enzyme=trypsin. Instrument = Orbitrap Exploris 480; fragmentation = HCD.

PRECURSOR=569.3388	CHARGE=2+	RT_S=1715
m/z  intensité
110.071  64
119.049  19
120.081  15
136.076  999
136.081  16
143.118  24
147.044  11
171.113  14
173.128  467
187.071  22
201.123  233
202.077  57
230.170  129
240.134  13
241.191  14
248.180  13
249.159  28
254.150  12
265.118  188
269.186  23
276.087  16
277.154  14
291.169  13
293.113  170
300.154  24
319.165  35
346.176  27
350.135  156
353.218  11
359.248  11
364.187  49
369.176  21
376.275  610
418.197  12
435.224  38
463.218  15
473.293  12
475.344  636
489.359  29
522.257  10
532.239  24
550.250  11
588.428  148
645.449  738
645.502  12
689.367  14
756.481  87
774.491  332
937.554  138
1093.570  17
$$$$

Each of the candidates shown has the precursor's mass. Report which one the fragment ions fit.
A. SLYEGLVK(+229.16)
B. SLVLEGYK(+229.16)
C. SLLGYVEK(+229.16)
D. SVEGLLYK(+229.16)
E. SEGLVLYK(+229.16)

SLYEGLVK(+229.16), candidate A. Matches (b and y ions) = 9 for A, 3 for B, 3 for C, 1 for D and 1 for E.

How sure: 0.99
Assignments: y1 at 376.275; y2 at 475.344; y3 at 588.428; y4 at 645.449; y5 at 774.491; y6 at 937.554; b2 at 201.123; b3 at 364.187; b5 at 550.250; y1-NH3 at 359.248; y5-H2O at 756.481; b3-H2O at 346.176; b5-H2O at 532.239; a2 at 173.128; a5 at 522.257; internal GL-CO at 143.118; internal GL at 171.113; internal EG at 187.071; internal LY-CO at 249.159; internal YE-CO at 265.118; internal LY at 277.154; internal YE at 293.113; internal EGL at 300.154; internal YEG at 350.135; internal LYEG at 463.218; imm Y at 136.076; intact tag at 230.170